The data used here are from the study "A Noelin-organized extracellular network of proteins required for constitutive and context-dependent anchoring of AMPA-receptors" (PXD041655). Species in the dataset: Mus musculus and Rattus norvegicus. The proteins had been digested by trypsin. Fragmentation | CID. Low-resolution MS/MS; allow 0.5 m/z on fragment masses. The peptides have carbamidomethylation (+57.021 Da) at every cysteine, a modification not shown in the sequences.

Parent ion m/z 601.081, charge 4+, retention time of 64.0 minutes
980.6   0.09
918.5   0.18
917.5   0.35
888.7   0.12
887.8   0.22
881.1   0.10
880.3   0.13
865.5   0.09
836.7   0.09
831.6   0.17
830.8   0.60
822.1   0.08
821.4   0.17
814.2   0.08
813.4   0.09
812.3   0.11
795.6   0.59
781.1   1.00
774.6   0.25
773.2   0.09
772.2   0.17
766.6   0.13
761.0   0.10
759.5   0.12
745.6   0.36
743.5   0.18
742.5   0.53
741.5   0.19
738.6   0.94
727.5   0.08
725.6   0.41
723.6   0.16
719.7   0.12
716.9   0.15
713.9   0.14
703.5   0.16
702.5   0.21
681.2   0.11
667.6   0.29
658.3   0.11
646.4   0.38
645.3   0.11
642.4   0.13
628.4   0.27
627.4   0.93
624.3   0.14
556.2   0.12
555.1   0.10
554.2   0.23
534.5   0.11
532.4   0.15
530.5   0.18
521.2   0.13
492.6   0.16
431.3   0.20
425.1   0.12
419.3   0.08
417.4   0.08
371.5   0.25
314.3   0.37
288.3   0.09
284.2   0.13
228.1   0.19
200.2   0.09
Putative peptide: NITLSLVANPSHLEAVDPVVQGK, secure, 99%
Modifications: none
Elemental formula: C106H177N29O34
Theoretical neutral mass: 2400.3013 Da
Matched intensity: 58%
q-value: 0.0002
Observed mass: 2400.295 Da
Order not shown by the fragments: N1-I2, T3-L4, S5-L6, P10-S11, H12-E14, V20-K23
Ion assignments: {"781.1": "b(15)^2", "738.6": "y(14)^2", "627.4": "y(6)", "830.8": "b(16)^2 or y(16)^2", "795.6": "y(15)^2", "742.5": "y(7)", "725.6": "y(21)^3", "646.4": "y(12)^2", "314.3": "y(6)^2 or y(3)-H2O", "745.6": "b(14)^2", "628.4": "y(6) 13C", "431.3": "y(4)", "741.5": "b(7)", "228.1": "b(2)", "743.5": "y(7) 13C", "530.5": "y(5)", "772.2": "b(15)-H2O^2", "624.3": "b(12)^2 or b(6)-H2O", "642.4": "b(6)", "556.2": "b(11)^2", "200.2": "a(2)", "980.6": "y(19)^2"}